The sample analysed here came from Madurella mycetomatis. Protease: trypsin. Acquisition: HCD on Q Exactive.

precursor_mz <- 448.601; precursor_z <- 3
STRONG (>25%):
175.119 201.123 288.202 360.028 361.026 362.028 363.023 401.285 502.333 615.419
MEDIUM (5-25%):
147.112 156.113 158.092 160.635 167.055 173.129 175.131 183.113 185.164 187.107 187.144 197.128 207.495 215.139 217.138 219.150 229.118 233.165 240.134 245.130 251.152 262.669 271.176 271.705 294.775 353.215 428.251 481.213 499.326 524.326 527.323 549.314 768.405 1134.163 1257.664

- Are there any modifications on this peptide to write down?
  No, there is none to report.

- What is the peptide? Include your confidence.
  KEIGVSDLTLLR - 99%

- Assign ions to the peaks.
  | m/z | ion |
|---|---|
| 158.092 | y1-NH3 |
| 175.119 | y1 |
| 240.134 | b2-H2O |
| 271.176 | y2-NH3 |
| 288.202 | y2 |
| 353.215 | b3-H2O |
| 401.285 | y3 |
| 428.251 | b4 |
| 499.326 | a5 |
| 502.333 | y4 |
| 527.323 | b5 |
| 615.419 | y5 |

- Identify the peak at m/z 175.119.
  The signal at m/z 175.119 corresponds to y1, namely the last residue (R), charge 1+.

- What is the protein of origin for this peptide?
  Myosin-1 (MMYC01_204155, A0A175W8Z6), residues 63 to 74; number of other genes with the same peptide: 1.

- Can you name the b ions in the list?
  b4 and b5.